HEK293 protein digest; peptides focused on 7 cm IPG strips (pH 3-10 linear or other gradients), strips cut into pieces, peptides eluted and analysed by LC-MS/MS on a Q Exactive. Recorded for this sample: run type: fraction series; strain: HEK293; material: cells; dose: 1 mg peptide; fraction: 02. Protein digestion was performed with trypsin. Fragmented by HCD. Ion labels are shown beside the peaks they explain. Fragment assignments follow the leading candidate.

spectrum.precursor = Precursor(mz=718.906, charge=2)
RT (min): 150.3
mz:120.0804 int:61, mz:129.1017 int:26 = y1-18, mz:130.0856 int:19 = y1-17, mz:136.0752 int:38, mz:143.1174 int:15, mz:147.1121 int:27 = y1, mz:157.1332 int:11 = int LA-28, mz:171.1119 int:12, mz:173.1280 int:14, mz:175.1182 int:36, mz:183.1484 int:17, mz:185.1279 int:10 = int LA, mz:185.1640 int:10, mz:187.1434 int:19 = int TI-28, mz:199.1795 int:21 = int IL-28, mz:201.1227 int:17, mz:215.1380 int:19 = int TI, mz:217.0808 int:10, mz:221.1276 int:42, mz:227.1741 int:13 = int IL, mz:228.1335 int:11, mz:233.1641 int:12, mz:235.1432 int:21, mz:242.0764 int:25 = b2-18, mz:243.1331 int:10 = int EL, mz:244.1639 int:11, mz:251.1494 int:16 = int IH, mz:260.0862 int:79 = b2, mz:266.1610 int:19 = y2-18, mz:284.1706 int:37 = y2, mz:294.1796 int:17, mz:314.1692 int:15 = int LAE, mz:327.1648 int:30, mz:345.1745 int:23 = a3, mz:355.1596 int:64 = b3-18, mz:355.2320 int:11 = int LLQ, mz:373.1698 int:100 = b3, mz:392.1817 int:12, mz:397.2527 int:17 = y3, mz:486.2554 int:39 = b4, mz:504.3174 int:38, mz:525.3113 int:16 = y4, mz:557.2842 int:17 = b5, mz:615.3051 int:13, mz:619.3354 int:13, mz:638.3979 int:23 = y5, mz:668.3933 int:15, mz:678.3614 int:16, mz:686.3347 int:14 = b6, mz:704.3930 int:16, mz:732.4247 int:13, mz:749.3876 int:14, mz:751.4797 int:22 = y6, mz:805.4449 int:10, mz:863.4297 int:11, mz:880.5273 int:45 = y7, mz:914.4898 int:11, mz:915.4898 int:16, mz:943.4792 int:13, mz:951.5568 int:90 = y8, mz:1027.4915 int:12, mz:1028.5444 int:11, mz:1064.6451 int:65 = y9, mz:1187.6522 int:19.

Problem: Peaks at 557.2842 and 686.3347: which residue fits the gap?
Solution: Gap 129.0505: glutamate (E), residue mass 129.0426.

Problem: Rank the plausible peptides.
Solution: [Carbamyl]-DTILAELLQIHK
ID confidence: 0.99
Lower-ranked matches: none

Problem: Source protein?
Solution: Transcriptional regulator ATRX (ATRX, P46100), residues 2234 to 2245.

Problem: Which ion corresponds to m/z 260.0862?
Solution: The peak at m/z 260.0862 belongs to b2, i.e. the first 2 residues (DT), charge 1+.

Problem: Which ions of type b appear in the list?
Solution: b2, b3, b4, b5 and b6.

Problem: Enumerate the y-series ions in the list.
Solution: y1, y2, y3, y4, y5, y6, y7, y8 and y9.